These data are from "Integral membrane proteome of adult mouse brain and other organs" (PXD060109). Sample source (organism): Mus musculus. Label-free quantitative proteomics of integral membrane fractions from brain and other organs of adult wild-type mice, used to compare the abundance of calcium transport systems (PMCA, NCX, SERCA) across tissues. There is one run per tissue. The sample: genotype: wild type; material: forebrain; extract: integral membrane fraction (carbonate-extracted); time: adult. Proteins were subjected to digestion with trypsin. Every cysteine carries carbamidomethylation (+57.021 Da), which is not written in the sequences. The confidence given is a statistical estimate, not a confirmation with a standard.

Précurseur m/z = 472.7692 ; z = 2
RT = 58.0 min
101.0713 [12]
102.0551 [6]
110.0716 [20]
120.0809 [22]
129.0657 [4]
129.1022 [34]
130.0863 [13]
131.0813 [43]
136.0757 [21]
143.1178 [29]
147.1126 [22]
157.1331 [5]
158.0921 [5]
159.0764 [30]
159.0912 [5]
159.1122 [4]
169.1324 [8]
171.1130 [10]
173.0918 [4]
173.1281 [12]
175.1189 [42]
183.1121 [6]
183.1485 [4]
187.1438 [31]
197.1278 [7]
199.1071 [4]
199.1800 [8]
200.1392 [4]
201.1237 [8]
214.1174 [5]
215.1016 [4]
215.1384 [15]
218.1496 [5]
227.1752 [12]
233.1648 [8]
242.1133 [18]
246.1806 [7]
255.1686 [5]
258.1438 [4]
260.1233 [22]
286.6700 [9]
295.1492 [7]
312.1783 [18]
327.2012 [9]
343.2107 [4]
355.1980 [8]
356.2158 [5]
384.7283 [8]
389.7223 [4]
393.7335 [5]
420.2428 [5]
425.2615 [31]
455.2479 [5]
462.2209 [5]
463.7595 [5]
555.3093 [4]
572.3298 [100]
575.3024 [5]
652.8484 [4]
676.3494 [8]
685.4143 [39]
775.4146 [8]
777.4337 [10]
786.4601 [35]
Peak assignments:
immonium H 110.07
immonium F 120.08
a2 131.08
y1-NH3 158.09
b2 159.08
internal-AT 173.09
y1 175.12
internal-TL-CO 187.14
internal-TL-H2O 197.13
internal-TL 215.14
b3-H2O 242.11
b3 260.12
y4 2+ 286.67
y2-NH3 295.15
y2 312.18
y5 2+ 343.21
b4-H2O 355.20
y6-H2O 2+ 384.73
y6 2+ 393.73
y3 425.26
precursor-H2O 2+ 463.76
y4-NH3 555.31
y4 572.33
y5 685.41
y6 786.46
Best hit: SATLFIHR (prob. 0.99)
Share of listed intensity explained: 62%
Bond coverage: 6 of 7
Protein: Transmembrane protein 132B (Tmem132b, F7BAB2)
Taxon: Mus musculus
Precursor neutral mass: 943.524 Da
Residues whose order the peaks leave open: S1-A2